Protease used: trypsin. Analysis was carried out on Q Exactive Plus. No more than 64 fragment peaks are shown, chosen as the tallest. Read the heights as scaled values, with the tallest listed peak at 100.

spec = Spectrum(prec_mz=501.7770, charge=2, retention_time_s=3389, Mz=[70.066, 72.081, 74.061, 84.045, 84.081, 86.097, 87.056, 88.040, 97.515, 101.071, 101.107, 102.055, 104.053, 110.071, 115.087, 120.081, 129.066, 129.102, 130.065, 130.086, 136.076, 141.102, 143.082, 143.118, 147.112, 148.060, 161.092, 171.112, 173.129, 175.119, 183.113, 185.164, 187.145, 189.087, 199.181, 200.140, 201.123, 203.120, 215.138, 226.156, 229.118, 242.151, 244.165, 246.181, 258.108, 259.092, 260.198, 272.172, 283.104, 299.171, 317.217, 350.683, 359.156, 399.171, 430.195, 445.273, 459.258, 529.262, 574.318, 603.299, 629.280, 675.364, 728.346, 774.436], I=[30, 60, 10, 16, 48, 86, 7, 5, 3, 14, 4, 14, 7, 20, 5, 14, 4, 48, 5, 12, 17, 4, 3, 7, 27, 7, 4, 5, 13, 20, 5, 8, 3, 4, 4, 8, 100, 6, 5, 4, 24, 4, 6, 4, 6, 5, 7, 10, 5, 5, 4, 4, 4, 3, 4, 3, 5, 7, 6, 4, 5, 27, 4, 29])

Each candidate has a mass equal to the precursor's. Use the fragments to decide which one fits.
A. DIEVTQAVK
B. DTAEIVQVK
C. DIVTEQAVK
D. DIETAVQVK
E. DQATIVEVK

Candidate C, DIVTEQAVK. b and y ions with a match: 6 for A, 2 for B, 8 for C, 4 for D and 3 for E.

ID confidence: near certain, 99%
Peak labels:
- immonium V, 72.081
- immonium T, 74.061
- immonium E-H2O, 84.045
- immonium K-NH3, 84.081
- immonium L/I, 86.097
- a1, 88.040
- immonium Q, 101.071
- immonium K, 101.107
- immonium E, 102.055
- y1-H2O, 129.102
- y1-NH3, 130.086
- internal AV-CO, 143.118
- y1, 147.112
- internal AV, 171.112
- a2, 201.123
- b2, 229.118
- y2, 246.181
- internal EQ, 258.108
- internal QAV, 299.171
- y3, 317.217
- internal TEQ, 359.156
- internal TEQA, 430.195
- y4, 445.273
- y5, 574.318
- y6, 675.364
- y7, 774.436